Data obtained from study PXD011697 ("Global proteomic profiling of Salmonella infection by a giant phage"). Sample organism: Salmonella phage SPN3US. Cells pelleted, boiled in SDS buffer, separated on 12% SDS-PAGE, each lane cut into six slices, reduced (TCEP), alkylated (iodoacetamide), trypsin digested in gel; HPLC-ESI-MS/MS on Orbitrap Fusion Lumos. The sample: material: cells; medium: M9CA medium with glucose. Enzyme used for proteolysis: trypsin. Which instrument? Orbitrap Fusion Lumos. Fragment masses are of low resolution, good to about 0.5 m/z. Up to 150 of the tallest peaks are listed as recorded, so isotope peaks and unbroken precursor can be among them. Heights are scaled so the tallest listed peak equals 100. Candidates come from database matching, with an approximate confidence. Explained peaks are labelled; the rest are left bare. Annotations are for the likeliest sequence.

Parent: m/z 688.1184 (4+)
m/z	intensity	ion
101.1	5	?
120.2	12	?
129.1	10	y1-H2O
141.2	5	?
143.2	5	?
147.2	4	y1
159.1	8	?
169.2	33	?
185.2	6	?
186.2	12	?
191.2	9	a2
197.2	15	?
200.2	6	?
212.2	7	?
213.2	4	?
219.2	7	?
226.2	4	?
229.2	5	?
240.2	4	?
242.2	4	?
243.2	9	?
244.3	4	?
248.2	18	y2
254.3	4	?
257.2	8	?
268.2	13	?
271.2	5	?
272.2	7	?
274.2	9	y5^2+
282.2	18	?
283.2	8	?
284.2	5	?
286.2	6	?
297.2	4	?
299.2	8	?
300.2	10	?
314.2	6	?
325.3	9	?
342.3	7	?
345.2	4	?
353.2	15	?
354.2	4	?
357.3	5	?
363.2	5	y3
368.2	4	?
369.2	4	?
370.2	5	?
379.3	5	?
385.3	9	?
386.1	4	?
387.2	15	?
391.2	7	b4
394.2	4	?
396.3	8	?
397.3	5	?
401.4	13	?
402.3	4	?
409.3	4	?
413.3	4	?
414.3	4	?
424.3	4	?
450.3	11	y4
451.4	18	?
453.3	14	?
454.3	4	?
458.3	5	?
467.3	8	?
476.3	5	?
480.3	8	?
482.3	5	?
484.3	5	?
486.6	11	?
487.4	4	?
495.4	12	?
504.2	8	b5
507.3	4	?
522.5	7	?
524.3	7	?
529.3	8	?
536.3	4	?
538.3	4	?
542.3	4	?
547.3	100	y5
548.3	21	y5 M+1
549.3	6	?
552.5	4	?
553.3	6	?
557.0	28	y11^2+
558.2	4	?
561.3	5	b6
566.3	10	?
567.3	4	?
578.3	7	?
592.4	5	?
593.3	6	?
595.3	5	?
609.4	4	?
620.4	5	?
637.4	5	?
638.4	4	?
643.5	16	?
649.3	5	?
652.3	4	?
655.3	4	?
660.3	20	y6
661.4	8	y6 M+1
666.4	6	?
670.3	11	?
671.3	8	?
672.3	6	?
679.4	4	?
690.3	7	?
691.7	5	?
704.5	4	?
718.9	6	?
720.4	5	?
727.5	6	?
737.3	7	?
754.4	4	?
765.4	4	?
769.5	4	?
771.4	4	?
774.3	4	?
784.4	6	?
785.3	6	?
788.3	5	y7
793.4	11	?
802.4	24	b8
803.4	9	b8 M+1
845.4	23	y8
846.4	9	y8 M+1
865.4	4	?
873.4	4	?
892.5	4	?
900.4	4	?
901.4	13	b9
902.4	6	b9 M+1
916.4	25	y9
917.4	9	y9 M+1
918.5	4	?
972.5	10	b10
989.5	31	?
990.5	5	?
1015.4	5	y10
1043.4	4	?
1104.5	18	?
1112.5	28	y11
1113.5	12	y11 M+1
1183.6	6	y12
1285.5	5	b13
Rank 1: FAGDLGQLVAAQNPALAPVAGQIPSDTK (99%)
Mass error: -0.1 ppm; Matched intensity: 35%; Cleavages seen: 19 of 27; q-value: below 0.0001; Neutral mass: 2748.444 Da; Order not fixed by the main ion series: F1-D4, Q7-L8, A11-N13, P14-L16